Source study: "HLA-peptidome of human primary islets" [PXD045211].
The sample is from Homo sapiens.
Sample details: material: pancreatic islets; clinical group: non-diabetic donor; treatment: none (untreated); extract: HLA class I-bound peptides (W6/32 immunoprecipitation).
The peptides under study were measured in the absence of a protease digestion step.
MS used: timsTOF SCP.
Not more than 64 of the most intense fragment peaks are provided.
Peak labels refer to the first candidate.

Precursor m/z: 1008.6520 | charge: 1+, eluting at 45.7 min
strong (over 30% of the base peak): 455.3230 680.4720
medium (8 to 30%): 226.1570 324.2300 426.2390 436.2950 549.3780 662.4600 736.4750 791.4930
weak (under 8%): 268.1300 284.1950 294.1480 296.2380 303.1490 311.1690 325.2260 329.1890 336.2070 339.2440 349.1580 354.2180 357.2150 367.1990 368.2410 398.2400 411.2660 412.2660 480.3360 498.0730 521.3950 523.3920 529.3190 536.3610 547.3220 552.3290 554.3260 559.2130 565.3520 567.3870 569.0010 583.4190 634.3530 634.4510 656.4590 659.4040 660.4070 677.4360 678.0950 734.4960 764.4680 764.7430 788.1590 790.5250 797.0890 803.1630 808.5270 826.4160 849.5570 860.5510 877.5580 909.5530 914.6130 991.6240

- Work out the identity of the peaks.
  680.4720 is y6, 455.3230 is y4, 324.2300 is internal PLL, 791.4930 is y7-NH3, 549.3780 is internal PKPLL, 226.1570 is internal PK, 426.2390 is b4, 736.4750 is a7, 436.2950 is internal PKPL, 764.4680 is b7, 554.3260 is b5, 354.2180 is internal QPK, 877.5580 is b8, 329.1890 is b3, 849.5570 is a8, 991.6240 is precursor-NH3, 339.2440 is internal KPL, 634.3530 is b6-NH3, 808.5270 is y7, 860.5510 is b8-NH3, 398.2400 is a4, 583.4190 is y5

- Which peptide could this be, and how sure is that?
  #1 SIQPKPLLL, probability 0.99

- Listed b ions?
  b3, b4, b5, b7 and b8.

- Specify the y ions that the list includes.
  y4, y5, y6 and y7.